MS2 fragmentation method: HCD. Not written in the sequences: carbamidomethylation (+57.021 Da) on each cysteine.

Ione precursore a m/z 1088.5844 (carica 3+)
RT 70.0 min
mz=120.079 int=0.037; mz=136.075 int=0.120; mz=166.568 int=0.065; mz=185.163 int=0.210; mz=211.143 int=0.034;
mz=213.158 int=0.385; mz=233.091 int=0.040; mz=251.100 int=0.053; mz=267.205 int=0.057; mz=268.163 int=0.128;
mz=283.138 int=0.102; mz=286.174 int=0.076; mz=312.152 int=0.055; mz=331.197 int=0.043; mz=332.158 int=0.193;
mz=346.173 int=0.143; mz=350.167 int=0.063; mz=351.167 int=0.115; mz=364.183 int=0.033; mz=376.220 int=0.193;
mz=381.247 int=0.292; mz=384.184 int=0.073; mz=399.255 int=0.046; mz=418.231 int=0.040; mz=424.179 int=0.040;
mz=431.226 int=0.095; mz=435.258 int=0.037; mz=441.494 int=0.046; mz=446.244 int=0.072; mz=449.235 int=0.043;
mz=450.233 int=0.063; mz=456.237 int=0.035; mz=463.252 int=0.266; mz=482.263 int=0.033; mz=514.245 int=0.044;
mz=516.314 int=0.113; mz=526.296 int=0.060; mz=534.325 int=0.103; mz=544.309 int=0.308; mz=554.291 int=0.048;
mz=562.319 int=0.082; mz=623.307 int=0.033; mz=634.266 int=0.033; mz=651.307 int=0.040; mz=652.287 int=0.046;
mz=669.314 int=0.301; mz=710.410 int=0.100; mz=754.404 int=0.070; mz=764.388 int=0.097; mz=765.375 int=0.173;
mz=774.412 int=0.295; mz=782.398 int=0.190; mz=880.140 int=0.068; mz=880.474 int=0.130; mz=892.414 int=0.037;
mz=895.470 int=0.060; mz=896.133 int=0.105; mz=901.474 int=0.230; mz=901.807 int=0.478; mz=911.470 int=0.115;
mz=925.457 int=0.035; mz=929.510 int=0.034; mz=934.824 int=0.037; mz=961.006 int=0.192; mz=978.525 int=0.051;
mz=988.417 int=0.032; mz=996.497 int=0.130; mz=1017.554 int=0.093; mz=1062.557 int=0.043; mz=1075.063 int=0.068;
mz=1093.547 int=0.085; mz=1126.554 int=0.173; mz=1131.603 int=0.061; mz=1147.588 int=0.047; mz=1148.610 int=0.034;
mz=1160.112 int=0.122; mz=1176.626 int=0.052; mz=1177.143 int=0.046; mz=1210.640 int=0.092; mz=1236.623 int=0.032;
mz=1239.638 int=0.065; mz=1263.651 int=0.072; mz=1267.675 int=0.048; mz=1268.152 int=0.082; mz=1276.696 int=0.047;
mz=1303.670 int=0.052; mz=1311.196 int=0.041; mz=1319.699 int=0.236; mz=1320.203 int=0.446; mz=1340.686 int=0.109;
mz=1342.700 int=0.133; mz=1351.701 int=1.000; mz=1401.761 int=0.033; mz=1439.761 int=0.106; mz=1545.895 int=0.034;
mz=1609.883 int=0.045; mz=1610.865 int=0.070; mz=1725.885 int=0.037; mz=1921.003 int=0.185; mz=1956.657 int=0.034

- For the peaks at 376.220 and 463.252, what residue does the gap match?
  A gap of 87.032 fits serine (S), residue mass 87.032.

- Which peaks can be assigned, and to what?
  y3 +GM[+15.9949]K (351.167); y4 +V (450.233); y7 +PNI (774.412); y8 +H (911.470); y8++ (456.237); y10 +SQ (1126.554); y11 +L (1239.638); y12 +T (1340.686); y13 +V (1439.761); y18 (1921.003); y18++ (961.006); y19++ +L (1017.554); y20++ +D (1075.063); y21++ +L (1131.603); y22++ +G (1160.112); y23++ +T (1210.640); y26++ +PAN (1351.701); b2 +VL (213.158); b3 +Y (376.220); b4 +S (463.252); b5 +V (562.319); b17 (1725.885); y7-CH4SO (710.410); y10-CH4SO (1062.557); y12-CH4SO (1276.696); y26-CH4SO++ (1319.699); b5-H2O (544.309); b26-NH3++ (1342.700); a2 (185.163); a4 (435.258); a5 (534.325); int LP (211.143); int YS-H2O (233.091); int YS (251.100); int VPA (268.163); int PAN (283.138); int PVD (312.152); int YSV-H2O (332.158); int LYS-H2O (346.173); int YSV (350.167); int LYS (364.183); int PANT (384.184); int PANTGL (554.291); imm. Y (136.075); y26-CH4SO++ M+1 (1320.203)

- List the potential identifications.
  VLYSVPANTGLDLPVDAVVTLSQHPNIVGM[+15.9949]K (99%)

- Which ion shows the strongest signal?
  The ion y26++ gives the peak at m/z 1351.701; it corresponds to the last 26 residues (PANTGLDLPVDAVVTLSQHPNIVGMK), charge 2+.